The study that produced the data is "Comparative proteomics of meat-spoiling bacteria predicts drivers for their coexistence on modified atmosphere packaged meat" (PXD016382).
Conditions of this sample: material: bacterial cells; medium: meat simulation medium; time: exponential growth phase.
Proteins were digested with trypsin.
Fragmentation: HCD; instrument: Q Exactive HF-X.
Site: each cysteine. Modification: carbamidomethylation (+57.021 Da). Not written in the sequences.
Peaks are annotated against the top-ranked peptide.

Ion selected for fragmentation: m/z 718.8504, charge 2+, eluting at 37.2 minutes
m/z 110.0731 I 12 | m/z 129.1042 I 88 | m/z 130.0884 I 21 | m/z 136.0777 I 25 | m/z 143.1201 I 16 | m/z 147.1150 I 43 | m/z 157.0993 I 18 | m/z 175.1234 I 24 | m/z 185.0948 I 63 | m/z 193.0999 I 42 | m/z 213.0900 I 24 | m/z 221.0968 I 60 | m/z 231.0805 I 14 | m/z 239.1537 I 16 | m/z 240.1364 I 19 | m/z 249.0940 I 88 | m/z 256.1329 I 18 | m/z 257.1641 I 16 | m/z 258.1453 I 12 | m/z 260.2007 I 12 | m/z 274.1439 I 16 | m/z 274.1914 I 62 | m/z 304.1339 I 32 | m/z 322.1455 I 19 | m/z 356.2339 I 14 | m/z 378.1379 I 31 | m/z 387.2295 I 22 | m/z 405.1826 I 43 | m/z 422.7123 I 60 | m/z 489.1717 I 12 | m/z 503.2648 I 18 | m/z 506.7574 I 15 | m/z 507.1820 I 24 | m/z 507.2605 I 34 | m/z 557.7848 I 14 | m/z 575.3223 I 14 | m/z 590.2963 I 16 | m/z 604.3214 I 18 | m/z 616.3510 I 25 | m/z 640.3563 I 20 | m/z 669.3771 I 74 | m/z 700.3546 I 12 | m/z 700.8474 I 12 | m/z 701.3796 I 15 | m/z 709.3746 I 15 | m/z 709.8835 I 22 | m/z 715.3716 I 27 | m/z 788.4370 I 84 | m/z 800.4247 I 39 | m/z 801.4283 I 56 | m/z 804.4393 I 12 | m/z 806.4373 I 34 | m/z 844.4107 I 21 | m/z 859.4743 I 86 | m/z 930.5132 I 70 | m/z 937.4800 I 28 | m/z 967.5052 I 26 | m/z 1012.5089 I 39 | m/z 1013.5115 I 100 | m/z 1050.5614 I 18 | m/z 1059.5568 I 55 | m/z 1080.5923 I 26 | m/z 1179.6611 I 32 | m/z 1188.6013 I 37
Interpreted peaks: y1 = 175.1234, b2-CH4SO = 185.0948, a2 = 221.0968, b2-H2O = 231.0805, b2 = 249.0940, y2-NH3 = 257.1641, y2 = 274.1914, b3 = 378.1379, b4-H2O = 489.1717, y4 = 503.2648, b4 = 507.1820, y5 = 616.3510, y7 = 788.4370, y8 = 859.4743, y9 = 930.5132, y10 = 1059.5568, y11 = 1188.6013
Call: M(ox)TEEAAATLNDVR, probability 99%
Modified residues: oxidation on M1
Molecular formula: C57H97N17O24S
Calculated mass: 1435.6613 Da
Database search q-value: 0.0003
Protein match: S-adenosylmethionine:tRNA ribosyltransferase-isomerase (queA, A0A1D2KIQ1)
Location: 231-243
Precursor neutral mass: 1435.686 Da
Order taken from the database: M1-T2, A7-T8, N10-D11
Further peaks fit a co-eluting peptide: TTAIIMHPSPVNR (2+, m/z 718.90): b3 = 274.1439, b4 = 387.2295, y6 = 669.3771, y7 = 806.4373, y8 = 937.4800, y9 = 1050.5614